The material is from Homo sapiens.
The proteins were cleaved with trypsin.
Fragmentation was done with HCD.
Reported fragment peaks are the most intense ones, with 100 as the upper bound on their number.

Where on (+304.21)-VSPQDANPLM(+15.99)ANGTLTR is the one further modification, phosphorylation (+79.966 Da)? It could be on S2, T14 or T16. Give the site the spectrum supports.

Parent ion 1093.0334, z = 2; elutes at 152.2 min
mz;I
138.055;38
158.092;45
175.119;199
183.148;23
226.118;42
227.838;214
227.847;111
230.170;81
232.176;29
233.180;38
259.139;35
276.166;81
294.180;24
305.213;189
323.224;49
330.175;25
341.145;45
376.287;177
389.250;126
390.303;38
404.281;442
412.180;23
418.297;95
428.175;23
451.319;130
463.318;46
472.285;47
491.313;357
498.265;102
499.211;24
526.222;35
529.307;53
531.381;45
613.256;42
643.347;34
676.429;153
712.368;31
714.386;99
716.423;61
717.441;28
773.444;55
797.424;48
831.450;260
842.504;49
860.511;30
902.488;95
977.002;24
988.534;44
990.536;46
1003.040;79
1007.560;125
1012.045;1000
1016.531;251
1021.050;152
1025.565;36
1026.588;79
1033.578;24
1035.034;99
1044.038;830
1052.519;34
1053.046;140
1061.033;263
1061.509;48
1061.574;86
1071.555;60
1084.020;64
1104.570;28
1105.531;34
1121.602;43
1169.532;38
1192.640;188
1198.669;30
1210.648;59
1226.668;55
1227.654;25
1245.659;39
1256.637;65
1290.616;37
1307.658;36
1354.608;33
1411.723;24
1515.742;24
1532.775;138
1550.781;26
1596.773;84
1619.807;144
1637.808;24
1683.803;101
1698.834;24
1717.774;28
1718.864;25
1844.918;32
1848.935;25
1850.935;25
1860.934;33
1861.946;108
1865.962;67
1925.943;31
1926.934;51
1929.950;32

The location is T14: (+304.21)-VSPQDANPLM(+15.99)ANGT(+79.97)LTR. Agreement with y2 at 276.166 and y3 at 389.250 is found for T14 but not for T16. It is T14, and not S2, that fits b2 at 491.313, b5 at 831.450 and b7 at 1016.531.

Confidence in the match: confident
Annotation: 158.092 [y1-NH3], 175.119 [y1], 226.118 [int PQ], 259.139 [y2-NH3], 276.166 [y2], 305.213 [whole tag], 341.145 [int PQD], 376.287 [a1], 389.250 [y3], 404.281 [b1], 412.180 [int PQDA], 428.175 [int SPQD], 463.318 [a2], 472.285 [y4-H3PO4], 491.313 [b2], 526.222 [int PQDAN], 529.307 [y5-H3PO4], 643.347 [y6-H3PO4], 714.386 [y7-H3PO4], 716.423 [b4], 831.450 [b5], 902.488 [b6], 988.534 [a7], 1016.531 [b7], 1044.038 [prec-H3PO4^2], 1061.033 [prec-CH4SO^2], 1071.555 [y10-H3PO4], 1084.020 [prec-H2O^2], 1105.531 [y10-CH4SO], 1169.532 [y10], 1198.669 [a9], 1226.668 [b9], 1256.637 [y12-H3PO4], 1290.616 [y12-CH4SO], 1354.608 [y12], 1596.773 [y15-H3PO4], 1683.803 [y16-H3PO4], 1698.834 [b14-H3PO4], 1717.774 [y16-CH4SO]